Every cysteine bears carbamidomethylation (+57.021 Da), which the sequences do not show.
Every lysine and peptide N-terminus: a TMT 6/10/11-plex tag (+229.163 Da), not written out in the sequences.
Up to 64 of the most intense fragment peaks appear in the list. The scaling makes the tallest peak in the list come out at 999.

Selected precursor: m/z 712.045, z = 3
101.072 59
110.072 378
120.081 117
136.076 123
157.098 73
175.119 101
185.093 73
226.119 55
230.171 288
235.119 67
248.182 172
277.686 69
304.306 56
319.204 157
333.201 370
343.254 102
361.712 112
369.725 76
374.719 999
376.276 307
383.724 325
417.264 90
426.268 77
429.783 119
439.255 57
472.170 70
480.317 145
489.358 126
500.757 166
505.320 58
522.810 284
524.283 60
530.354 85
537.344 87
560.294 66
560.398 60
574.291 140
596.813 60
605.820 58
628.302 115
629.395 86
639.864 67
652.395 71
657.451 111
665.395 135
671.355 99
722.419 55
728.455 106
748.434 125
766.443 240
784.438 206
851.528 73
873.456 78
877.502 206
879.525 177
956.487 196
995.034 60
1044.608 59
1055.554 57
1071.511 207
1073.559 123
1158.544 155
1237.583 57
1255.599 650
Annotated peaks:
m/z 175.119: y1 +R
m/z 524.283: y4 +TFT
m/z 671.355: y5 +F
m/z 784.438: y6 +I
m/z 956.487: y8 +GD
m/z 1071.511: y9 +D
m/z 1158.544: y10 +S
m/z 1255.599: y11 +P
m/z 628.302: y11 2+
m/z 343.254: b1 +I
m/z 480.317: b2 +H
m/z 665.395: b4 +GQ
m/z 333.201: b4 2+
m/z 766.443: b5 +T
m/z 383.724: b5 2+
m/z 879.525: b6 +I
m/z 1237.583: y11-H2O
m/z 748.434: b5-H2O
m/z 374.719: b5-H2O 2+
m/z 851.528: a6
m/z 157.098: int PS-CO
m/z 185.093: int PS
m/z 472.170: int PSDGD
m/z 101.072: immonium Q
m/z 110.072: immonium H
m/z 120.081: immonium F
m/z 230.171: whole tag
Call: IHGQTIPSDGDIFTFTR, 0.99
Modifications: only the fixed ones; Calculated mass: 2133.1058 Da; Explained intensity: 59%; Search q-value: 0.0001; Protein's organism: Rattus norvegicus; Measured neutral mass: 2133.113 Da; Residues the ladder does not order: G3-Q4, G10-D11, T14-T16

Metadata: Origin (species): Rattus norvegicus. Experimental condition: material: adenohypophysis; multiplexed conditions: negative control and GnRH (gonadorelin) treated. The protease here was trypsin. Which instrument and fragmentation? Q Exactive HF and HCD.